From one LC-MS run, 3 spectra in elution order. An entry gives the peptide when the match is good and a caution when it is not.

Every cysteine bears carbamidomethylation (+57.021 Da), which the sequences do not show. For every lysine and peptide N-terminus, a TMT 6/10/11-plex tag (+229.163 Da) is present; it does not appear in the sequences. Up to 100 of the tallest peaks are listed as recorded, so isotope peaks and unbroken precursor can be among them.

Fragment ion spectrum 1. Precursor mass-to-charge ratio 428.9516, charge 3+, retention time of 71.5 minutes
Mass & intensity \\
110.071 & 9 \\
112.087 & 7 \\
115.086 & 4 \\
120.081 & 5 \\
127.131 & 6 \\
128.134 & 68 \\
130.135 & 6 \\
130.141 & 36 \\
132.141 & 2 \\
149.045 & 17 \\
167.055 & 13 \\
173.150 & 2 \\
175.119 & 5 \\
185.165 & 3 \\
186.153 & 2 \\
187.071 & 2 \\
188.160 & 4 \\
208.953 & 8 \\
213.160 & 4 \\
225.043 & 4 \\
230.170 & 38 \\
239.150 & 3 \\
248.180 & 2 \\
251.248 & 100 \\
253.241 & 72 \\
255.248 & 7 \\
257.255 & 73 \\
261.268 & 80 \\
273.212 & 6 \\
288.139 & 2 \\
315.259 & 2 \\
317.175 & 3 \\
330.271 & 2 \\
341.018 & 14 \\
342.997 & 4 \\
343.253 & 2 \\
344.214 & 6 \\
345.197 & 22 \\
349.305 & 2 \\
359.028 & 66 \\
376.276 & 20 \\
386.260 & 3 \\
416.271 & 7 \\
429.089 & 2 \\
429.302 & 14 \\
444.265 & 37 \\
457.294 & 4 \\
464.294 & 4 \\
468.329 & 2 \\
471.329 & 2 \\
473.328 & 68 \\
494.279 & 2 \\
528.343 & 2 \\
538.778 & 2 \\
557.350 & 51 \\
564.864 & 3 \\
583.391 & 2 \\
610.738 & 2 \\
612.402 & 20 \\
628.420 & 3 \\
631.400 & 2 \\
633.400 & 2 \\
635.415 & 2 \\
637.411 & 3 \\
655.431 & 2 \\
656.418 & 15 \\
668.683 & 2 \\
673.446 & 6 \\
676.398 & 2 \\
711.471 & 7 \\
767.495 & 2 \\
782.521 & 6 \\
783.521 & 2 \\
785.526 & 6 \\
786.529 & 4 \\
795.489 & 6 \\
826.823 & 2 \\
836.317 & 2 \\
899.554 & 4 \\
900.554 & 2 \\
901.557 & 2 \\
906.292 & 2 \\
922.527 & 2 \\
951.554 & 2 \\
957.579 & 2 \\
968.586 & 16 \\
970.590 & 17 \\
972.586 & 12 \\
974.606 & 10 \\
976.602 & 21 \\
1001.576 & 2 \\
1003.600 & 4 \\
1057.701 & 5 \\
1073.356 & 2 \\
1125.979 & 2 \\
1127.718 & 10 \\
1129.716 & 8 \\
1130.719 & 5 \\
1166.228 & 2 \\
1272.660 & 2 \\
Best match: DVLVRPK [fairly confident, 85%]
Precursor error: -0.1 ppm
Peak assignments: imm R-NH3 at 112.087; tag reporter at 127.131; tag reporter at 128.134; tag reporter at 130.135; tag reporter at 130.141; cleaved tag at 230.170; b1 at 345.197; y1 at 376.276; a2 at 416.271; b2 at 444.265; int. VLVR at 468.329; y2 at 473.328; b3 at 557.350; y3-NH3 at 612.402; a4 at 628.420; b4 at 656.418; y4-NH3 at 711.471; b5-NH3 at 795.489

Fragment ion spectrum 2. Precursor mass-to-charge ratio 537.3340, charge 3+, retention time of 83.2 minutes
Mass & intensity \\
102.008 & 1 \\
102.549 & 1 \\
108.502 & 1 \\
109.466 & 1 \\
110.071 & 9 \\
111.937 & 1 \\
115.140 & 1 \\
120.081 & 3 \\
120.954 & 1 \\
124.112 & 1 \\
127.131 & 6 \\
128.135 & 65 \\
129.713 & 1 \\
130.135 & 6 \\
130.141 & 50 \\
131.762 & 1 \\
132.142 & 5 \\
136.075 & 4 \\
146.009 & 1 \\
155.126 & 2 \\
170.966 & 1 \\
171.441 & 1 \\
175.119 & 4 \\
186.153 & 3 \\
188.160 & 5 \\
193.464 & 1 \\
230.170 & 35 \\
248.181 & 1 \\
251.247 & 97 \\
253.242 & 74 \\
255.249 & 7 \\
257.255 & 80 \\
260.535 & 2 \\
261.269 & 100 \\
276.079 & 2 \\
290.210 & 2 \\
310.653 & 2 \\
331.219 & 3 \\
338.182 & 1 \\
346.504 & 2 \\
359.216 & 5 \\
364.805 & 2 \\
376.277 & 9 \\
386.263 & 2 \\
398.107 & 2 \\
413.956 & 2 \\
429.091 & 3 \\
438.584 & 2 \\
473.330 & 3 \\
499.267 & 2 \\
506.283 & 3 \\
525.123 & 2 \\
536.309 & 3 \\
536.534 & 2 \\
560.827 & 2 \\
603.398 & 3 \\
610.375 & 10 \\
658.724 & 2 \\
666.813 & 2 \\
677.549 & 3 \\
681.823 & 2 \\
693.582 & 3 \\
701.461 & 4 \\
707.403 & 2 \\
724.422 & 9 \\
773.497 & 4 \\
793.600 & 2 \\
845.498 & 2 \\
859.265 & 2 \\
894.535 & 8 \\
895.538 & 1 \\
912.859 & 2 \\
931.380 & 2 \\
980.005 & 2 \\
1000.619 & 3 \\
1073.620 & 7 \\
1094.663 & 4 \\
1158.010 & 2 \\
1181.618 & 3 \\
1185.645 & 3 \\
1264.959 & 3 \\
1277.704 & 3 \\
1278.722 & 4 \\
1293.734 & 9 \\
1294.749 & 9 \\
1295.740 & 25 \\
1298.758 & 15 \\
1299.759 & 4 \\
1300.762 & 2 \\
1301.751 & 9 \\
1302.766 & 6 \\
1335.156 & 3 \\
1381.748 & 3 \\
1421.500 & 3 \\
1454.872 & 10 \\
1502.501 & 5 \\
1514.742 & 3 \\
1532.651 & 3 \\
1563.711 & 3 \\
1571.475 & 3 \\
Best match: EKGINSFK [fairly confident, 85%]
Precursor error: -0.4 ppm
Peak assignments: imm F at 120.081; tag reporter at 127.131; tag reporter at 128.135; tag reporter at 130.135; tag reporter at 130.141; cleaved tag at 230.170; a1 at 331.219; b1 at 359.216; y1 at 376.277; y3 at 610.375; y4-NH3 at 707.403; y4 at 724.422; b3 at 773.497; y6 at 894.535; y6 M+1 at 895.538; b5 at 1000.619

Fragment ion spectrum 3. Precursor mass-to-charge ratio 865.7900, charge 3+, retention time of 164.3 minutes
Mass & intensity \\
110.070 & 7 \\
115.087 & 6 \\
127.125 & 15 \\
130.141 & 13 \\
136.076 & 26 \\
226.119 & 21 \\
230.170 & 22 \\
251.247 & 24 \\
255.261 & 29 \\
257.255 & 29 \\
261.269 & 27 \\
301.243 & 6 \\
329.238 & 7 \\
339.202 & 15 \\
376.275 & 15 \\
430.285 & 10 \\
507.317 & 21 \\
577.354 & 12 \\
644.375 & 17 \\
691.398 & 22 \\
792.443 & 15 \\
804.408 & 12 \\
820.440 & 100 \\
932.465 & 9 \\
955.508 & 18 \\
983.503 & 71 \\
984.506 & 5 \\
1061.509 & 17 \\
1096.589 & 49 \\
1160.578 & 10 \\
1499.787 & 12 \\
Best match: none found

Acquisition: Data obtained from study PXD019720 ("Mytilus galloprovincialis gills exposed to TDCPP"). Sampled organism(s): Mytilus galloprovincialis. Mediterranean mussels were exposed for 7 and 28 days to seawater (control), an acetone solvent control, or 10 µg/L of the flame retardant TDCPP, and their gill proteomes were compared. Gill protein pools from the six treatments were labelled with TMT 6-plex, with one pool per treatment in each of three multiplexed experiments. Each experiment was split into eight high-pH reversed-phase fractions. Sample details: run type: fraction series; material: gills; mixed conditions: control, solvent control (acetone) and TDCPP 10 µg/L at 7 and 28 days; extract: high pH reversed-phase peptide fraction; fraction: fraction 6. The peptides come from proteins digested with trypsin. The mass spectrometer used for acquisition was LTQ Orbitrap Elite.